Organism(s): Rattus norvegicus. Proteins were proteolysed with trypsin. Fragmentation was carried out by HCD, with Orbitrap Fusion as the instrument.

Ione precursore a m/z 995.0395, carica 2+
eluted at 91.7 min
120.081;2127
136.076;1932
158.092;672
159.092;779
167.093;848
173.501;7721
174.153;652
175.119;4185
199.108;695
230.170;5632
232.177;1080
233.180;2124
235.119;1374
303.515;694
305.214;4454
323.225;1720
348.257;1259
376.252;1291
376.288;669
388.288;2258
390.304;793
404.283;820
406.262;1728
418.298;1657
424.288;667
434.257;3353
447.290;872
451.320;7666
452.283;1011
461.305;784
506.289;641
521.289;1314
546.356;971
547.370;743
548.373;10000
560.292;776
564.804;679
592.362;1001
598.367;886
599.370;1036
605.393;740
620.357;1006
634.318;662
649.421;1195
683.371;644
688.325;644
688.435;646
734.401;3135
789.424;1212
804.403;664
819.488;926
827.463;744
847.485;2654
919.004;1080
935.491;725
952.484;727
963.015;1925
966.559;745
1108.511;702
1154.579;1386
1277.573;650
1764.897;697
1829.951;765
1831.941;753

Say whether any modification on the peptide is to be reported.
Yes, the following: a TMTpro tag on the N-terminus, carbamidomethylation on C7 and a TMTpro tag on K11.

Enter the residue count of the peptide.
Its length is 11 residues.

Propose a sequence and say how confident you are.
* [TMTpro]-ESVNLFC[Carbamidomethyl]WTPK[TMTpro] - near certain

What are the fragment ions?
548.373: y2; 451.320: y1; 305.214: tag ion; 434.257: b1; 734.401: b4; 847.485: b5; 120.081: imm(F); 406.262: a1; 1154.579: b7; 521.289: b2; 649.421: y3; 620.357: b3; 592.362: a3; 819.488: a5; 159.092: imm(W)

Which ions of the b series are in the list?
b1, b2, b3, b4, b5 and b7.

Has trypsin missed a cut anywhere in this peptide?
Zero.

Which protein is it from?
TBC1 domain containing kinase (Tbck, A0ABK0M685), residues 696 to 706; the same sequence is also encoded elsewhere (other genes: 1).

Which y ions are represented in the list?
y1, y2 and y3.